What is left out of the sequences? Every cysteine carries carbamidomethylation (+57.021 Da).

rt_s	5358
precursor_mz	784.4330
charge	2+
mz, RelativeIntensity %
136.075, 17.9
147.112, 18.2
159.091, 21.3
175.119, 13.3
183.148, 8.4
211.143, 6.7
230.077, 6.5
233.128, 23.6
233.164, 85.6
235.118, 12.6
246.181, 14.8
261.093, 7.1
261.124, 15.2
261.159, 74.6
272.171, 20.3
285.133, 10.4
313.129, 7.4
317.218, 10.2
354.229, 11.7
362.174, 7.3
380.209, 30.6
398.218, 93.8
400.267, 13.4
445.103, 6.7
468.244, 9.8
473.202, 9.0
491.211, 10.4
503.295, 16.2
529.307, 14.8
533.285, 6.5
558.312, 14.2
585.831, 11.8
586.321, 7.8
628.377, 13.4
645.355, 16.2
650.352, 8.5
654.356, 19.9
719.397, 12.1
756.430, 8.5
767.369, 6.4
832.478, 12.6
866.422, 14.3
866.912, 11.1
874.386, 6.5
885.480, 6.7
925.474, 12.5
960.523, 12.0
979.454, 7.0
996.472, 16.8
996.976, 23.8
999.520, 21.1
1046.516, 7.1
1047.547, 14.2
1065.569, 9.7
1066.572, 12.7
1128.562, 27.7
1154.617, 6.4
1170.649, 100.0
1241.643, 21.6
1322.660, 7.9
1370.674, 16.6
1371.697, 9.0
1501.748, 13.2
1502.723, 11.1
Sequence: LFHPLEQSIWAVK [confident]
Mods: none | Calculated mass: 1566.8558 Da | Bonds covered: 7 of 12 | Precursor neutral mass: 1566.851 Da
Assigned peaks: y1 (147.112) | y2 (246.181) | y3 (317.218) | y4 (503.295) | y8 (960.523) | y10 (1170.649) | y10 2+ (585.831) | y11 2+ (654.356) | b2 (261.159) | b3 (398.218) | b9 (1065.569) | b9 2+ (533.285) | y11-H2O 2+ (645.355) | b3-H2O (380.209) | b9-H2O (1047.547) | a2 (233.164) | internal PL-CO (183.148) | internal PL (211.143) | internal HP (235.118) | internal FH (285.133) | internal PLEQ (468.244) | imm(W) (159.091) | b9 isotope (1066.572)

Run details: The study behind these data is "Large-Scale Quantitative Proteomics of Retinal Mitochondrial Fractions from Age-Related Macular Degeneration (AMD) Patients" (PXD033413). The biological material was derived from Homo sapiens. Proteins were cut into peptides with trypsin. Spectrometer: Orbitrap Fusion Lumos.